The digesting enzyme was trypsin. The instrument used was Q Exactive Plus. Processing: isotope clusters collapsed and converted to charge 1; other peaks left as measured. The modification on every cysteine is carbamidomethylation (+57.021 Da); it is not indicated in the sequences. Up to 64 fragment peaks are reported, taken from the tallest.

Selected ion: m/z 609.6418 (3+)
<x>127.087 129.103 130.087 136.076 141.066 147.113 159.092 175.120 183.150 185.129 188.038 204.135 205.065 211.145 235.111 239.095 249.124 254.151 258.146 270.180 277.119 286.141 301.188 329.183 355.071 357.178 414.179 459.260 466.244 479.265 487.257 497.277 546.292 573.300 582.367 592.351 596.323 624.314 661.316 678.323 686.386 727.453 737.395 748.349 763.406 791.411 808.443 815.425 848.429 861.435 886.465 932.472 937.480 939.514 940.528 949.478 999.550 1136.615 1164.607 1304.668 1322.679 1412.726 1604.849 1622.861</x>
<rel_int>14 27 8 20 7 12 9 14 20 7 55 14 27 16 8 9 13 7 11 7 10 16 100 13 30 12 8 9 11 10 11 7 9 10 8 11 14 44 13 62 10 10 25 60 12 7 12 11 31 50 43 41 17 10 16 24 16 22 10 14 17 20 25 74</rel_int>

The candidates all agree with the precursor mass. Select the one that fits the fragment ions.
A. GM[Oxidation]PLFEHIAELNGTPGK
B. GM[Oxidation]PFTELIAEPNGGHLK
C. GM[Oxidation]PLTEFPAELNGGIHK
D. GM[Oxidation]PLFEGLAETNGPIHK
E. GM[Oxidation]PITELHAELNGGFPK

A. The b and y ion matches total 14 for A, 4 for B, 5 for C, 9 for D and 8 for E.

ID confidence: high
Peak annotations: y1-H2O 129.103 | y1-NH3 130.087 | b2-CH4SO 141.066 | y1 147.113 | y2 204.135 | b2 205.065 | y3 301.188 | internal-ELN 357.178 | internal-FEH 414.179 | y5 459.260 | internal-PLFE 487.257 | y6 573.300 | internal-PLFEH 624.314 | y7 686.386 | internal-PLFEHI 737.395 | y14 2+ 763.406 | y8 815.425 | y9 886.465 | y10 999.550 | y11 1136.615 | b12-CH4SO 1304.668 | y13 1412.726 | y15-H2O 1604.849 | y15 1622.861